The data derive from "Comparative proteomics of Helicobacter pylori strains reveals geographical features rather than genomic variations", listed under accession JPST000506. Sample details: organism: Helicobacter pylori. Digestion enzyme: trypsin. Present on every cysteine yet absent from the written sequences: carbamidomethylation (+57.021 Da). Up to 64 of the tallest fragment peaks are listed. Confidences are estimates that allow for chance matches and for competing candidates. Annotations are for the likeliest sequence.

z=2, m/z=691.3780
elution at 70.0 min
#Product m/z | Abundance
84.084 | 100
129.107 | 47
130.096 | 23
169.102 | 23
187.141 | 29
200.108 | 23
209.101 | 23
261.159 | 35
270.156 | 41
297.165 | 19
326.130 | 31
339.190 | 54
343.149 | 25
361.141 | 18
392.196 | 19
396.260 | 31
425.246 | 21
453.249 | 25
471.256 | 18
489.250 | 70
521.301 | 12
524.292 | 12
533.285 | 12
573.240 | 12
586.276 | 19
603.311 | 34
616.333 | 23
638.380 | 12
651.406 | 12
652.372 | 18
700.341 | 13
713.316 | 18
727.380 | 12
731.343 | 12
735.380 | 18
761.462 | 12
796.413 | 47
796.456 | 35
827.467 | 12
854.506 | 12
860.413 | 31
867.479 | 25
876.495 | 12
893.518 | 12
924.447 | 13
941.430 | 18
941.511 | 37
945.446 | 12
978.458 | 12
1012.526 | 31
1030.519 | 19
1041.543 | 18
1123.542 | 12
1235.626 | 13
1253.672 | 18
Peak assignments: {"y2": 261.159, "y3": 392.196, "y4": 489.250, "y6": 731.343, "y8 2+": 471.256, "y9": 1012.526, "y11": 1253.672, "b6": 651.406, "b8": 893.518, "y5-NH3": 586.276, "y8-NH3": 924.447, "y10-NH3": 1123.542, "b5-NH3": 521.301, "b7-H2O": 761.462, "b8-NH3": 876.495, "internal PLQN": 453.249}
Best hit: KIQAPLQNPMNK
Confidence in the match: confident
Next best: none close
Chemical formula: C60H104N18O17S
Calculated monoisotopic mass: 1380.7548 Da
Precursor error: -9.6 ppm
Intensity explained: 25%
Neutral mass: 1380.741 Da
Cleavage: one end was not made by the enzyme
Order not shown by the fragments: I2-Q3, P5-L6, Q7-N8, N11-K12